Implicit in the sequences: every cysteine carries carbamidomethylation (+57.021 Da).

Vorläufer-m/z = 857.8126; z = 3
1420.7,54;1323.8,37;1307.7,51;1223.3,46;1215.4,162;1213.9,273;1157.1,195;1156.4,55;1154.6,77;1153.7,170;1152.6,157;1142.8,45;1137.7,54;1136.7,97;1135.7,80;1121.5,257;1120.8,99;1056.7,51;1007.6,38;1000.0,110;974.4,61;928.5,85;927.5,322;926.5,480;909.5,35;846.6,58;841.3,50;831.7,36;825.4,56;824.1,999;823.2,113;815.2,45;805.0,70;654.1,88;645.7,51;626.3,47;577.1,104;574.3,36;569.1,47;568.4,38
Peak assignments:
574.3	y5
1152.6	y10
577.1	y10++
823.2	y15++
626.3	b5
926.5	b8
1136.7	b10
569.1	b10++
654.1	b12++
1000.0	b18++
1120.8	b20++
1156.4	b21++
1135.7	y10-NH3
909.5	b8-NH3
927.5	b8 isotope
1137.7	b10 isotope
Putative peptide: NLRLEGQDPLLGLPPRVEIEANK [0.90]
PTMs: none; Calculated monoisotopic mass: 2570.4180 Da; Share of listed intensity explained: 39%; Bond coverage: 8 of 22

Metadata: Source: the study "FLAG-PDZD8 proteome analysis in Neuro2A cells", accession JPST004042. The sample material stems from Mus musculus. Conditions of this sample: strain: Neuro2A; material: cells; extract: anti-FLAG immunoprecipitate, SDS-PAGE separated. Proteolysis: trypsin. Mass spectrometer used: LTQ Orbitrap. Fragment m/z values are accurate only to about 0.5.